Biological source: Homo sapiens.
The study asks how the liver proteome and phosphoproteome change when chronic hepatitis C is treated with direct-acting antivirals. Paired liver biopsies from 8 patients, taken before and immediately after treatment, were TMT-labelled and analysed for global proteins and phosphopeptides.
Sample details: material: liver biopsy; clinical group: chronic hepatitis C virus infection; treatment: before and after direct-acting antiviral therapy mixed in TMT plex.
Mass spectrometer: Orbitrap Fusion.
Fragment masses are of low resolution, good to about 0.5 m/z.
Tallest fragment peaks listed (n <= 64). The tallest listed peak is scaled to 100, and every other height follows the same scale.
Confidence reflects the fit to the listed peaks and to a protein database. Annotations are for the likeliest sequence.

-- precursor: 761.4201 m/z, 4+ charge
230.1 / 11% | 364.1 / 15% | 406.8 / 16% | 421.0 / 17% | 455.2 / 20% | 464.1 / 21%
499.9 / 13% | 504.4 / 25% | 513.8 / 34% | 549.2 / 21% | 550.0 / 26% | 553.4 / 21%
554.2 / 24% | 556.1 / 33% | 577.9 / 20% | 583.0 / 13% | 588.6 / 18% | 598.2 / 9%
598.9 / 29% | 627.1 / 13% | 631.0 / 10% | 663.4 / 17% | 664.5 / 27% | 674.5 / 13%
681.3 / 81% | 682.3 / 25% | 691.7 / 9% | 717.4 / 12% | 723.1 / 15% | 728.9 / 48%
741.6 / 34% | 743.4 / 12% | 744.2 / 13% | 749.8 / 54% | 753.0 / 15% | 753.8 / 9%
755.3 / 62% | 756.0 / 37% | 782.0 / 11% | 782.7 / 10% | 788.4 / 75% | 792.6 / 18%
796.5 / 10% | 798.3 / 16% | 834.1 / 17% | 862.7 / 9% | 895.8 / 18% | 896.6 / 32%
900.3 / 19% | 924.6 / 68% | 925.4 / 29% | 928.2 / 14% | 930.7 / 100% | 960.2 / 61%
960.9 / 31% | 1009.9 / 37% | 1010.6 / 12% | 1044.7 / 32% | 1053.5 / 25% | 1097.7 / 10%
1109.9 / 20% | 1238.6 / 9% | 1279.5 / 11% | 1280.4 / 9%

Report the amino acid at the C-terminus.
Arginine [R].

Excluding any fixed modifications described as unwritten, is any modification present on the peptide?
Yes. Present: a TMT 6/10/11-plex tag on the N-terminus, a TMT 6/10/11-plex tag on K1, phosphorylation on S3 and a TMT 6/10/11-plex tag on K11.

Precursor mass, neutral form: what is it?
3041.651 Da, where the mass equals 4 times (m/z − 1.00728).

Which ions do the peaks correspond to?
364.1 → b3-H3PO4++
421.0 → b4-H3PO4++
464.1 → b5-H3PO4++
513.8 → b6-H3PO4++ or b5++
549.2 → b7-H3PO4++
553.4 → y5
556.1 → b11-H3PO4+++
577.9 → b8-H3PO4++
663.4 → y6-H2O
681.3 → y6
682.3 → y6 13C
749.8 → b15+++
788.4 → b16+++
796.5 → y7
895.8 → y14++
924.6 → y15++
925.4 → y8
930.7 → b12++
960.2 → y16++
1009.9 → y17++
1053.5 → y18++
1097.7 → b7-H3PO4
1109.9 → y19++
1279.5 → y11
1280.4 → y11 13C

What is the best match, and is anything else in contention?
[TMT6plex]-K[TMT6plex]AS[Phospho]LSVAGPGK[TMT6plex]PQEEDQPLPAR (90%) or [TMT6plex]-K[TMT6plex]ASLS[Phospho]VAGPGK[TMT6plex]PQEEDQPLPAR (10%)
Too few site-determining ions to place the modification firmly.

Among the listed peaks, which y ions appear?
y5, y6, y7, y8, y11, y14, y15, y16, y17, y18 and y19.

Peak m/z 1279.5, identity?
The peak at m/z 1279.5 is the ion y11, which here means the last 11 residues (PQEEDQPLPAR), charge 1+.

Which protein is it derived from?
Serine/threonine-protein kinase Nek4 (NEK4, P51957), residues 637 to 658.

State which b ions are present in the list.
b12, b15 and b16.